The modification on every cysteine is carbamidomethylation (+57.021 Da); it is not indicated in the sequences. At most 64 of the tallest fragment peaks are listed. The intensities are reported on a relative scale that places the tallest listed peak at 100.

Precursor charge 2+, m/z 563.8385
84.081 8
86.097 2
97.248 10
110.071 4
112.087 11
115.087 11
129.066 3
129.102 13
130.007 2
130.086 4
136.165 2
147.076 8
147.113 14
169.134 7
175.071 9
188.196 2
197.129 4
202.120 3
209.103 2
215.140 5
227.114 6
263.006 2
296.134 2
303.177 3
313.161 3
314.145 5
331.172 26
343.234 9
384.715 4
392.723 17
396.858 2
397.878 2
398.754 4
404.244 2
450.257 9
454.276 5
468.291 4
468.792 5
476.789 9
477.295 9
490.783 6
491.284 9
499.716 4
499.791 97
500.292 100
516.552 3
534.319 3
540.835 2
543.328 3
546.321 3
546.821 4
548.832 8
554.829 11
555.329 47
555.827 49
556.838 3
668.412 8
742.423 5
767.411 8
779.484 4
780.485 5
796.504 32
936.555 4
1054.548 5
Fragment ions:
147.113  y1
343.234  y3
796.504  y7
398.754  y7++
175.071  b2
331.172  b3
392.723  b7++
490.783  b9++
129.102  y1-H2O
130.086  y1-NH3
779.484  y7-NH3
468.291  y8-NH3++
313.161  b3-H2O
314.145  b3-NH3
767.411  b7-NH3
147.076  a2
303.177  a3
554.829  precursor-H2O++
555.329  precursor-NH3++
454.276  internal RPSL
84.081  imm K-NH3
86.097  imm L/I
112.087  imm R-NH3
468.792  y8-NH3++ 13C
555.827  precursor-NH3++ 13C
Peptide candidates:
1. SSRPSLRPVK 90%
Chemical formula: C48H87N17O14
Monoisotopic mass: 1125.6618 Da
Bond coverage: 4 of 9
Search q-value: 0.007
Measured neutral mass: 1125.662 Da

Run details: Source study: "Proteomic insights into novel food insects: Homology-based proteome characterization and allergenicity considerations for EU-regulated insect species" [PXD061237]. Sample conditions: material: dried whole insect powder. The protease here was trypsin. The instrument used was Q Exactive HF.